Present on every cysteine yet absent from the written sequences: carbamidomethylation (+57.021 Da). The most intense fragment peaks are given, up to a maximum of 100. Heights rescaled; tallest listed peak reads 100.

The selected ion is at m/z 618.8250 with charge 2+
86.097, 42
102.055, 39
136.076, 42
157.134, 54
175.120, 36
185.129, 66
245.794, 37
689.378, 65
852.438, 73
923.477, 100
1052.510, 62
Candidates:
1) LAEAYGCLAIR, confident
Precursor error: +1.8 ppm
Order not fixed by the main ion series: L1-A2, G6-I10
Ions assigned:
ion	m/z
immonium L/I	86.097
immonium E	102.055
immonium Y	136.076
a2	157.134
y1	175.120
b2	185.129
y6	689.378
y7	852.438
y8	923.477
y9	1052.510

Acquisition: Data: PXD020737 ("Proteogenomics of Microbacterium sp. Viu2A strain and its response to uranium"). This sample is of Microbacterium sp. origin. Proteins separated briefly by SDS-PAGE, excised as polyacrylamide bands, trypsin-digested; peptides analysed by nanoLC-MS/MS on a Q Exactive HF with a 180-min gradient. The protease here was trypsin. These spectra were measured on Q Exactive HF.